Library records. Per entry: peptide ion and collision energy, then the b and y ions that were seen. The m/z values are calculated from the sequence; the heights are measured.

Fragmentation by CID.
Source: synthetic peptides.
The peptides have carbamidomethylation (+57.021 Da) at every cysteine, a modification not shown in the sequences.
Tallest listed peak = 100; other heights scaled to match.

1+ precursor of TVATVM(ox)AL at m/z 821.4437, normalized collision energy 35
621.328, 100 (y6)
690.349, 77 (b7)
350.174, 67 (y3)
472.277, 49 (b5)
550.291, 49 (y5)
619.312, 44 (b6)
449.243, 36 (y4)
373.208, 8 (b4)
272.160, 3 (b3)

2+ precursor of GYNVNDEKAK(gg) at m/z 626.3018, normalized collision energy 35
818.400, 100 (y6)
516.259, 35 (y8(2+))
589.330, 32 (y4)
704.357, 29 (y5)
335.135, 25 (b3)
917.469, 23 (y7)
434.203, 21 (b4)
991.448, 20 (b9)
261.156, 16 (y1)
460.288, 16 (y3)
332.193, 15 (y2)
597.791, 11 (y9(2+))
663.273, 9 (b6)
920.411, 7 (b8)
548.246, 6 (b5)
792.316, 6 (b7)
1031.512, 6 (y8)
221.092, 5 (b2)
459.238, 3 (y7(2+))
460.709, 2 (b8(2+))

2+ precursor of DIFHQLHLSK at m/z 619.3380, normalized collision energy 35
505.283, 100 (y8(2+))
431.748, 44 (y7(2+))
561.825, 41 (y9(2+))
1004.531, 41 (b8)
862.489, 40 (y7)
725.430, 39 (y6)
891.447, 33 (b7)
754.388, 32 (b6)
484.288, 29 (y4)
546.285, 29 (b9(2+))
597.372, 24 (y5)
347.229, 19 (y3)
641.304, 19 (b5)
234.145, 16 (y2)
513.246, 16 (b4)
1009.558, 16 (y8)
446.227, 14 (b7(2+))
502.769, 12 (b8(2+))
1091.563, 11 (b9)
229.118, 5 (b2)
376.187, 2 (b3)
321.156, 1 (b5(2+))

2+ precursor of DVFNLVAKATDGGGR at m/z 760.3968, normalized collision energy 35
633.295, 100 (y7)
562.258, 55 (y6)
346.183, 52 (y4)
362.171, 48 (b3)
644.830, 38 (b13(2+))
461.210, 37 (y5)
702.883, 37 (y14(2+))
653.349, 36 (y13(2+))
579.815, 25 (y12(2+))
887.499, 25 (b8)
1174.610, 23 (b11)
958.536, 20 (b9)
476.214, 18 (b4)
317.151, 15 (y7(2+))
1059.583, 12 (b10)
1158.623, 12 (y12)
289.162, 8 (y3)
673.341, 7 (b14(2+))
530.295, 6 (b10(2+))
616.320, 5 (b12(2+))
587.809, 4 (b11(2+))
688.366, 4 (b6)
232.140, 3 (y2)
444.253, 3 (b8(2+))
1231.632, 3 (b12)
1288.653, 3 (b13)
589.298, 2 (b5)
832.427, 2 (y9)
931.496, 2 (y10)
1044.580, 2 (y11)
1305.691, 2 (y13)
1345.675, 2 (b14)
381.199, 1 (y8(2+))
466.251, 1 (y10(2+))
522.793, 1 (y11(2+))

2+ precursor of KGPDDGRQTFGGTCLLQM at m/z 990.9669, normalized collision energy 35
916.441, 100 (b17(2+))
926.919, 84 (y17(2+))
852.412, 75 (b16(2+))
1468.703, 49 (y13)
898.409, 29 (y16(2+))
795.870, 27 (b15(2+))
513.230, 26 (b5)
1583.730, 26 (y14)
726.353, 18 (b7)
1102.528, 17 (b10)
398.203, 13 (b4)
955.459, 12 (b9)
739.328, 10 (b14(2+))
879.406, 9 (y8)
854.411, 8 (b8)
1159.549, 8 (b11)
1703.817, 7 (b16)
822.385, 6 (y7)
1216.571, 6 (b12)
1255.581, 6 (y11)
504.285, 4 (y4)
765.363, 4 (y6)
849.882, 4 (y15(2+))
1026.475, 4 (y9)
1317.618, 4 (b13)
570.252, 3 (b6)
664.316, 3 (y5)
792.369, 3 (y14(2+))
1127.522, 3 (y10)
1590.733, 3 (b15)
1852.832, 3 (y17)
391.201, 2 (y3)
478.233, 2 (b9(2+))
580.278, 2 (b11(2+))
608.789, 2 (b12(2+))
659.313, 2 (b13(2+))
706.345, 2 (y12(2+))
551.767, 1 (b10(2+))
1411.682, 1 (y12)
1698.757, 1 (y15)
1795.810, 1 (y16)

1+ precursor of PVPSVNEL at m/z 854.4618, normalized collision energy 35
658.341, 100 (y6)
723.367, 9 (b7)
480.282, 3 (b5)
381.213, 2 (b4)
594.325, 2 (b6)
474.256, 1 (y4)
757.409, 1 (y7)

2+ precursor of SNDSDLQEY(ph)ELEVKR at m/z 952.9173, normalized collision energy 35
794.866, 100 (y12(2+))
1016.481, 67 (y7)
1145.524, 55 (y8)
1386.667, 49 (y10)
852.380, 48 (y13(2+))
693.837, 37 (y10(2+))
402.282, 35 (y3)
889.353, 34 (b8)
644.409, 28 (y5)
773.452, 27 (y6)
531.325, 26 (y4)
909.401, 26 (y14(2+))
519.168, 20 (b5)
1503.552, 19 (b12)
751.350, 13 (y11(2+))
1602.621, 13 (b13)
760.311, 11 (b7)
865.861, 10 (b14(2+))
632.252, 9 (b6)
1501.693, 8 (y11)
303.214, 7 (y2)
1273.582, 7 (y9)
573.266, 6 (y8(2+))
1261.426, 5 (b10)
1588.725, 5 (y12)
317.109, 4 (b3)
404.141, 4 (b4)
1132.383, 4 (b9)
1374.510, 4 (b11)
1703.752, 2 (y13)
1730.716, 2 (b14)
637.295, 1 (y9(2+))

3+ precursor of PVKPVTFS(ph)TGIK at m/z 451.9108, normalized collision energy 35
366.670, 100 (y6(2+))
579.302, 100 (y10(2+))
417.194, 80 (y7(2+))
418.266, 80 (y4)
521.345, 80 (b5)
585.264, 80 (y5)
628.836, 80 (y11(2+))
261.176, 60 (b5(2+))
311.700, 60 (b6(2+))
385.234, 60 (b7(2+))
422.276, 60 (b4)
147.113, 40 (y1)
197.128, 40 (b2)
325.223, 40 (b3)
515.254, 40 (y9(2+))
604.310, 40 (b11(2+))
732.333, 40 (y6)
317.218, 20 (y3)
833.380, 20 (y7)

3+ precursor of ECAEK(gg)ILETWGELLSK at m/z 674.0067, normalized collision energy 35
646.377, 100 (y6)
832.456, 38 (y7)
933.504, 25 (y8)
1062.547, 21 (y9)
865.970, 18 (y14(2+))
588.319, 17 (y10(2+))
594.782, 16 (b9(2+))
467.256, 13 (y8(2+))
589.356, 12 (y5)
234.145, 11 (y2)
544.258, 11 (b8(2+))
845.382, 9 (b6)
460.313, 8 (y4)
830.451, 8 (y13(2+))
416.732, 7 (y7(2+))
765.930, 7 (y12(2+))
780.854, 7 (b12(2+))
347.229, 6 (y3)
716.332, 6 (b11(2+))
837.396, 6 (b13(2+))
893.938, 6 (b14(2+))
958.466, 6 (b7)
479.737, 5 (b7(2+))
531.777, 5 (y9(2+))
937.454, 5 (b15(2+))
732.298, 4 (b5)
945.985, 4 (y15(2+))
1087.509, 4 (b8)
490.160, 3 (b4)
687.822, 3 (b10(2+))
290.081, 2 (b2)
361.118, 2 (b3)
423.195, 2 (b6(2+))
1175.631, 2 (y10)
1188.557, 2 (b9)

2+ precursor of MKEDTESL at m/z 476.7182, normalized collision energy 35
821.335, 100 (b7)
734.303, 82 (b6)
219.134, 57 (y2)
411.198, 38 (y7(2+))
693.294, 31 (y6)
504.212, 23 (b4)
260.143, 22 (b2)
449.224, 21 (y4)
605.260, 16 (b5)
389.185, 13 (b3)
348.177, 7 (y3)
564.251, 4 (y5)
367.655, 2 (b6(2+))

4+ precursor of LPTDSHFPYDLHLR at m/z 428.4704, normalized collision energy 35
533.263, 100 (y13(3+))
269.677, 38 (y4(2+))
500.913, 35 (y12(3+))
457.248, 26 (y7(2+))
587.264, 25 (b10(2+))
530.782, 17 (y8(2+))
213.135, 6 (y3(2+))
354.191, 5 (y8(3+))
288.203, 4 (y2)
651.310, 4 (b6)
211.144, 3 (b2)
326.158, 3 (b6(2+))
408.722, 3 (y6(2+))
305.168, 2 (y7(3+))
312.192, 2 (b3)
538.346, 2 (y4)
700.341, 2 (y11(2+))
175.119, 1 (y1)
467.230, 1 (y11(3+))
913.489, 1 (y7)